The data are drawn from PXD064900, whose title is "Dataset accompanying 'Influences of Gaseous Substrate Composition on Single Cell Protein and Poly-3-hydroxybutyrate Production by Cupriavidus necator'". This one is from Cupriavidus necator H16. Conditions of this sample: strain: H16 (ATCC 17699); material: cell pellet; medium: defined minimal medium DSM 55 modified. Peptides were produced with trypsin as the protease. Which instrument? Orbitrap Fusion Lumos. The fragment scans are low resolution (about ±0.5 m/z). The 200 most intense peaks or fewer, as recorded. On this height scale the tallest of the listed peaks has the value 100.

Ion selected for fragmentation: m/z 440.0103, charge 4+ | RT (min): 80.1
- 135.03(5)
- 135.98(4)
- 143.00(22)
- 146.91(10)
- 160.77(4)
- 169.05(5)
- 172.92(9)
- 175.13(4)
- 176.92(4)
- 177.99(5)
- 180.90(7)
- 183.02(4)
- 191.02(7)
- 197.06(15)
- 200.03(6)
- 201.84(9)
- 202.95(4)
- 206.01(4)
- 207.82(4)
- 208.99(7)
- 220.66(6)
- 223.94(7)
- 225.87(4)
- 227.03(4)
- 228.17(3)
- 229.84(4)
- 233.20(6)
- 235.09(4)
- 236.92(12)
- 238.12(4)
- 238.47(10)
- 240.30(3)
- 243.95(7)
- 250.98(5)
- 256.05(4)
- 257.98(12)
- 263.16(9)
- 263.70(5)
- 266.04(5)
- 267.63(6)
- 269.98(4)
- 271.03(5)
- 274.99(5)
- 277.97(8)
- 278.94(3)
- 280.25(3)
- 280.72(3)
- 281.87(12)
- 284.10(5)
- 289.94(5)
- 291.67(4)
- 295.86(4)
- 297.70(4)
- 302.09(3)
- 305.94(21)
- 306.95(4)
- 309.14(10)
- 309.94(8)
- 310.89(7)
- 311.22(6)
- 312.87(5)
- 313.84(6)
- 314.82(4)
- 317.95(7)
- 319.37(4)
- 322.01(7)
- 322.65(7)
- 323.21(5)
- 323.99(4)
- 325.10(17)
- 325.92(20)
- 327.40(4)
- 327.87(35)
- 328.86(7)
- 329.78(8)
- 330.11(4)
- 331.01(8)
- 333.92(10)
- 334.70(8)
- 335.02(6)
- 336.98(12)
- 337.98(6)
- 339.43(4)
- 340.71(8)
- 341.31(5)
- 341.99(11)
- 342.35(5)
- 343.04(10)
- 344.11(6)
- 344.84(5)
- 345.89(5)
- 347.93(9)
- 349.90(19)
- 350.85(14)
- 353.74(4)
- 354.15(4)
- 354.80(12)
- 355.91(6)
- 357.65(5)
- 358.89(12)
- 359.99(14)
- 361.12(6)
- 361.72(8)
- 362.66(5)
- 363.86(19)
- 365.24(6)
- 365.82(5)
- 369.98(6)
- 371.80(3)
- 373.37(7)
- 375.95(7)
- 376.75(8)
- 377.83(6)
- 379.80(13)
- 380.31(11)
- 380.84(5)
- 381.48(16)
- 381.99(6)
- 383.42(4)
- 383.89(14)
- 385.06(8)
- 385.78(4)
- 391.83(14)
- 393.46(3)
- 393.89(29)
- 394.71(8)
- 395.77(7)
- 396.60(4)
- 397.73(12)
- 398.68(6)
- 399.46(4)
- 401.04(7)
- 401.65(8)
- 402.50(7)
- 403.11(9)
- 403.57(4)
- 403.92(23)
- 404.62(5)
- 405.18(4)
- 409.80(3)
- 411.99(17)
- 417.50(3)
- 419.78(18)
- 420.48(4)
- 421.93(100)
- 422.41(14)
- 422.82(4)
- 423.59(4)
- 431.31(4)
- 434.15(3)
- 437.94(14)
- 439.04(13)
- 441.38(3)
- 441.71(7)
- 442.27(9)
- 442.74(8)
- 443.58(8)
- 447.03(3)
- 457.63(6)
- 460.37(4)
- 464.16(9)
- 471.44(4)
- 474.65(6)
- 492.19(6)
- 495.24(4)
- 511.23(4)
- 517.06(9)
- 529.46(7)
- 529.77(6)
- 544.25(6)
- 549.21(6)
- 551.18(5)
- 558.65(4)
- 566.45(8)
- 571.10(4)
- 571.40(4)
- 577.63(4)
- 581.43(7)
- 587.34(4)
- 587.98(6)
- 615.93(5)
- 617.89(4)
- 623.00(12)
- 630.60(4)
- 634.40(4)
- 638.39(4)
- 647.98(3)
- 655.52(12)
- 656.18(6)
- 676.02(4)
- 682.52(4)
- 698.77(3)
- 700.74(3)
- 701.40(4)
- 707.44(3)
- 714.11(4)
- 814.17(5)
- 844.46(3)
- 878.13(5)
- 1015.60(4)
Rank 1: GILKTAAVKAPGFGDRR
Confidence: 0.99
Close rivals: -
Mods: none; Chemical formula: C78H133N25O21; Precursor error: +0.7 ppm; Backbone bonds with an ion: 5 of 16; Protein match: Chaperonin GroEL (groEL, Q0KDR7); Protein's organism: Cupriavidus necator; Precursor neutral mass: 1756.012 Da; Order taken from the database: G1-T5, V8-P11, F13-R16
Fragment ions:
175.13 y1
325.92 y5(2+)
707.44 y6
623.00 y12(2+)
655.52 b7
327.87 b7(2+)
566.45 b6-H2O